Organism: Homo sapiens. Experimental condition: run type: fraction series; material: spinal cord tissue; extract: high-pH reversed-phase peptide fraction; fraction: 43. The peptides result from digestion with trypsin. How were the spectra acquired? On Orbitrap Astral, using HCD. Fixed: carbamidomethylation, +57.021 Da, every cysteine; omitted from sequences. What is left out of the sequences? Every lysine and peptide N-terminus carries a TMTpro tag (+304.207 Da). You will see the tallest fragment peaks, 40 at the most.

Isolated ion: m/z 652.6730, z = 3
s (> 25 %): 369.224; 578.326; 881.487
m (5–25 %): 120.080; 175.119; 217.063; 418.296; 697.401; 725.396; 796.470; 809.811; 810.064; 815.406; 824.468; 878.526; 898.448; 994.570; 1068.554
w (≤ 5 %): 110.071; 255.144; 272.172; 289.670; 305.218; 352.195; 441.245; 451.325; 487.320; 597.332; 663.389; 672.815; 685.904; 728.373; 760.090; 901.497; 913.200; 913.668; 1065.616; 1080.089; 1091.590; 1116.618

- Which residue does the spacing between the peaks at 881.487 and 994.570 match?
  The spacing of 113.083 matches leucine or isoleucine (L/I), whose residue mass is 113.084.

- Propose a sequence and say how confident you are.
  LCFVGLM[Oxidation]SMIDPPR
Match probability: 99%

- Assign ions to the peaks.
  Imm-F at 120.08; y1 at 175.12; y2-NH3 at 255.14; y2 at 272.17; y3-NH3 at 352.20; y3 at 369.22; b1 at 418.30; b2 at 578.33; y5 at 597.33; a3 at 697.40; b3 at 725.40; y6 at 728.37; a4 at 796.47; y7 at 815.41; b4 at 824.47; b5 at 881.49; y8-CH4SO at 898.45; b6 at 994.57; y10-CH4SO at 1068.55

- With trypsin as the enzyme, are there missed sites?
  None were missed.

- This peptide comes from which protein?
  Sodium/potassium-transporting ATPase subunit alpha-2 (ATP1A2, P50993), residues 580 to 593; number of other genes with the same peptide: 1.

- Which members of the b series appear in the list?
  b1, b2, b3, b4, b5 and b6.

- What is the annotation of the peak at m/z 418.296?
  The signal at m/z 418.296 is annotated b1: the first residue (L), charge 1+.